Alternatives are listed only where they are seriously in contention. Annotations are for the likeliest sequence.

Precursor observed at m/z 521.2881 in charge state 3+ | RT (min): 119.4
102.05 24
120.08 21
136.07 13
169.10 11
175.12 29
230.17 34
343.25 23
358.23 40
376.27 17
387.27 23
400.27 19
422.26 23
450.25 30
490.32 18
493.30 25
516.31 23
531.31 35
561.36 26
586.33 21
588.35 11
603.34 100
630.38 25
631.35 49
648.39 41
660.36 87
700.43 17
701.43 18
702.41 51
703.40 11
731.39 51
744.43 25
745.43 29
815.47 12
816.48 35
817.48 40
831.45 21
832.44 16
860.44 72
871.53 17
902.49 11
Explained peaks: 102.05 (imm. E); 175.12 (y1); 230.17 (whole tag); 343.25 (b1); 387.27 (y3); 400.27 (b2); 516.31 (y4); 531.31 (b3); 603.34 (y5); 660.36 (b4); 702.41 (y6); 703.40 (a5); 731.39 (b5); 831.45 (y7); 832.44 (a6); 860.44 (b6); 902.49 (y8)
Call: (tmt)-IGMEAEVSEVIR
How sure: 99%
Formula: C64[13C]4H117N16[15N]O22S | Theoretical neutral mass: 1560.8384 Da | Precursor error: +2.6 ppm | Matched intensity: 53% | Taxon: Felis catus
Further peaks fit a co-eluting peptide: (tmt)-LFASPAISQLQR (3+, m/z 520.64): 490.32 (b2); 561.36 (b3); 631.35 (y5); 648.39 (b4); 744.43 (y6); 815.47 (y7); 816.48 (b6)

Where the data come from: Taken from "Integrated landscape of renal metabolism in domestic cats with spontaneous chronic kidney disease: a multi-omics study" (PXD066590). Sample: Felis catus. Experimental condition: material: kidney cortex. The peptides result from digestion with trypsin. Recorded on Orbitrap Fusion Lumos.